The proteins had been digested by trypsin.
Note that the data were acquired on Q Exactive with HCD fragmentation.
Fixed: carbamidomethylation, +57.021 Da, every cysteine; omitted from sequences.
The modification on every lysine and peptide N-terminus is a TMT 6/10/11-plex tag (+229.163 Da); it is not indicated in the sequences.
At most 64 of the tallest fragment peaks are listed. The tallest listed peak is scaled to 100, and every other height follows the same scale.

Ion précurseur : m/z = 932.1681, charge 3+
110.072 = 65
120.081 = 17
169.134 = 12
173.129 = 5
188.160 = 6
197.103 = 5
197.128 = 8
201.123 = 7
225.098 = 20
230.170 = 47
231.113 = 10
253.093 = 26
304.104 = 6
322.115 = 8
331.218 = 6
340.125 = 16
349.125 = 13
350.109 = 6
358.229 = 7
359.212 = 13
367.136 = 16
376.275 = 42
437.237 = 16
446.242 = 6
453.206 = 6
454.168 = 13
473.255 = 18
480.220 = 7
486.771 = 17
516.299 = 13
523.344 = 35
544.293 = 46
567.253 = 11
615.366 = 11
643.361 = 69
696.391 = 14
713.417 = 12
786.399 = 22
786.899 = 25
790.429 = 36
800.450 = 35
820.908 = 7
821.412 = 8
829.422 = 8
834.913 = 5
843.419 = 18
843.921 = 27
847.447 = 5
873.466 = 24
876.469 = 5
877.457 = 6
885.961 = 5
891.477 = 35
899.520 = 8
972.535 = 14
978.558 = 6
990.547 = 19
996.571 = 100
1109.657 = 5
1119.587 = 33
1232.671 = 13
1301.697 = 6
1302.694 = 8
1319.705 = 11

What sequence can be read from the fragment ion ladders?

Precursor (3+) at m/z 932.1681: neutral mass 2793.482 Da.

y fragments, read from the C-terminus, starting with one water and one proton (19.018):
y1 376.275: +357.257 = K(+229.16)
y2 523.344: +147.069 = F
y3 713.417: +190.073 = W(+3.99)
y4 800.450: +87.033 = S
y5 899.520: +99.070 = V
y6 996.571: +97.051 = P
y7 1109.657: +113.086 = L/I
Last y -> MH+ (whole peptide): 1684.83 = an unread stretch

b ladder (N-terminus first), start = proton (1.007):
b1 359.212: +358.205 = E with the terminal +229.16
b2 473.255: +114.043 = N
b3 544.293: +71.038 = A
b4 643.361: +99.068 = V
b5 790.429: +147.068 = F
b6 891.477: +101.048 = T
b7 990.547: +99.070 = V
b8 1119.587: +129.040 = E
b9 1232.671: +113.084 = L/I
b10 1319.705: +87.034 = S

The complement of y 1109.657 lies 366.14 from b 1319.705: an unread stretch

Combined: ENAVFTVELS(366.14 Da)LPVSW(+3.99)FK. These steps give only the mass of each gap. L = Leu or Ile.

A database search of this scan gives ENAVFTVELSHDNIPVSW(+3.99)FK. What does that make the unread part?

366.14 = HDN (calculated 366.129)
Its calculated mass is 2793.474 Da, and the precursor gives 2793.482.

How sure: fairly confident, 90%
Matched peaks: 110.07 [imm H]; 120.08 [imm F]; 169.13 [int PV-CO]; 173.13 [int TV-CO]; 197.10 [int SH-CO]; 197.13 [int PV]; 201.12 [int TV]; 225.10 [int SH]; 230.17 [tag ion]; 253.09 [int HD]; 322.12 [int SHD-H2O]; 331.22 [a1]; 340.13 [int SHD]; 359.21 [b1]; 367.14 [int HDN]; 376.28 [y1]; 453.21 [int LSHD]; 454.17 [int SHDN]; 473.26 [b2]; 480.22 [int HDNI]; 516.30 [a3]; 523.34 [y2]; 544.29 [b3]; 615.37 [a4]; 643.36 [b4]; 696.39 [y3-NH3]; 713.42 [y3]; 786.40 [b12++]; 786.90 [b12++ 13C]; 790.43 [b5]; 800.45 [y4]; 834.91 [b13-NH3++]; 843.42 [b13++]; 843.92 [b13++ 13C]; 873.47 [b6-H2O]; 891.48 [b6]; 899.52 [y5]; 972.54 [b7-H2O]; 978.56 [y6-H2O]; 990.55 [b7]; 996.57 [y6]; 1109.66 [y7]; 1119.59 [b8]; 1232.67 [b9]; 1301.70 [b10-H2O]; 1302.69 [b10-H2O 13C]; 1319.71 [b10]